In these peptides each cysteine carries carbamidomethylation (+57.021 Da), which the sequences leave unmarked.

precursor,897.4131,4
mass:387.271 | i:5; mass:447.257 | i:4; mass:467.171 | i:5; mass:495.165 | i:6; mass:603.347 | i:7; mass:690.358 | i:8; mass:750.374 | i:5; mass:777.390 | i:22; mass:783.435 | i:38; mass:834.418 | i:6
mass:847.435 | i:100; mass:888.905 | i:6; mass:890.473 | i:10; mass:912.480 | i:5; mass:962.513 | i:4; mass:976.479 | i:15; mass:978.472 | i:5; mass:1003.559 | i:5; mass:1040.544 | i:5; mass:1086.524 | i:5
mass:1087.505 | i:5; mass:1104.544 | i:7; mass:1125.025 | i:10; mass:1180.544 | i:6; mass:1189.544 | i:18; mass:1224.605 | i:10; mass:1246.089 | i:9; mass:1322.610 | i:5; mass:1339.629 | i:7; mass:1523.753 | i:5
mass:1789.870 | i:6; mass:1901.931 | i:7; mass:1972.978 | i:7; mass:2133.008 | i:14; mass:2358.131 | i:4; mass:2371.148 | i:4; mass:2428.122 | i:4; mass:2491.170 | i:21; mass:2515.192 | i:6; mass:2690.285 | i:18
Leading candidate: GCNYYSVEVSGPGADLHSGVFGGTAQEPM[+15.9949]TDLVR (confidence 90%)
PTMs: oxidation on M29
Theoretical neutral mass: 3585.6140 Da
Share of listed intensity explained: 50%
Backbone bonds with an ion: 9 of 33
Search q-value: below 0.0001
Source protein: Peptidase M20 dimerisation domain-containing protein (SMACR_06937, A0A8S8ZS56)
Protein positions: 268-301
Peak annotations:
- y3, 387.271
- a4, 467.171
- b4, 495.165
- y5, 603.347
- y6, 750.374
- y7-64, 783.435
- y7, 847.435
- y8-64, 912.480
- y8, 976.479
- y9-64, 1040.544
- y9-18, 1086.524
- y9-17, 1087.505
- y9, 1104.544
- y23, 2371.148
- y25, 2515.192
Likely also present: SLIEDCALEHAIDFDKLNQCATK [z=3] - y7 834.418, y8 962.513, y10 1224.605, y11 1339.629, y13 1523.753, y21 2491.170

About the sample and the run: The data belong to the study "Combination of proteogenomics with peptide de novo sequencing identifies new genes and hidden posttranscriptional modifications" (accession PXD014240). The sample under study is from Sordaria macrospora. Mycelium ground in liquid nitrogen, buffer extraction, ethanol precipitation, trypsin or GluC digestion; fractionated peptides on Ultimate 3000 nanoLC with Q Exactive HF, or unfractionated on Orbitrap Fusion Lumos for label-free quantification and PRM; PEAKS searches. Proteins were cut into peptides with trypsin.